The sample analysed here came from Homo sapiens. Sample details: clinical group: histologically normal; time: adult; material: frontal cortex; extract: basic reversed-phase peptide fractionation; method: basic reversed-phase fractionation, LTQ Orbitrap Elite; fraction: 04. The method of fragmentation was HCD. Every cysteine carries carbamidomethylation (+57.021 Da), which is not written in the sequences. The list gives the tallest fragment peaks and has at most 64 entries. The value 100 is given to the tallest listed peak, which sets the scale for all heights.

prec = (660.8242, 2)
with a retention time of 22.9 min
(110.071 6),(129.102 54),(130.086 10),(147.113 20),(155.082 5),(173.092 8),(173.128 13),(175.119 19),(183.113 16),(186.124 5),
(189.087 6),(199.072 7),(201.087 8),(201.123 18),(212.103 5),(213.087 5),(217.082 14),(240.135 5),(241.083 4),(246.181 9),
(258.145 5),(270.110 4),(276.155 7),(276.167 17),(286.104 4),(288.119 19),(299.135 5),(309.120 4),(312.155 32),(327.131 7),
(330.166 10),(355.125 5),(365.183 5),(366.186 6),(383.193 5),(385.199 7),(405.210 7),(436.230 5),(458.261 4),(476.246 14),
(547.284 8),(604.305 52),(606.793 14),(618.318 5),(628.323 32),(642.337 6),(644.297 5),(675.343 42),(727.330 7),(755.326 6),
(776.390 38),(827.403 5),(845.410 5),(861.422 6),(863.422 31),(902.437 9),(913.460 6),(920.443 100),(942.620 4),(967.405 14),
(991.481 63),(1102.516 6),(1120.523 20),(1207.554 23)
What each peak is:
int. TA-H2O	155.082
int. TA	173.092
a2	173.128
y1	175.119
b2-H2O	183.113
int. ST	189.087
int. SE-H2O	199.072
int. EA	201.087
b2	201.123
int. SE	217.082
int. SEA-H2O	270.110
y2	276.167
int. SEA	288.119
b3-H2O	312.155
b3	330.166
b4-H2O	383.193
y3	405.210
y4	476.246
y5	547.284
y6	604.305
y7	675.343
y8	776.390
y9	863.422
y10-H2O	902.437
y10	920.443
y11	991.481
y12-H2O	1102.516
y12	1120.523
y13	1207.554
Sequences that fit: {"LSEAGSTAGAAETR": "confident"}
Modified residues: none
Mass error: +1.6 ppm
Protein match: Paralemmin-1 (PALM, O75781)
Residues: 244-257
Precursor neutral mass: 1319.634 Da
Order not fixed by the main ion series: none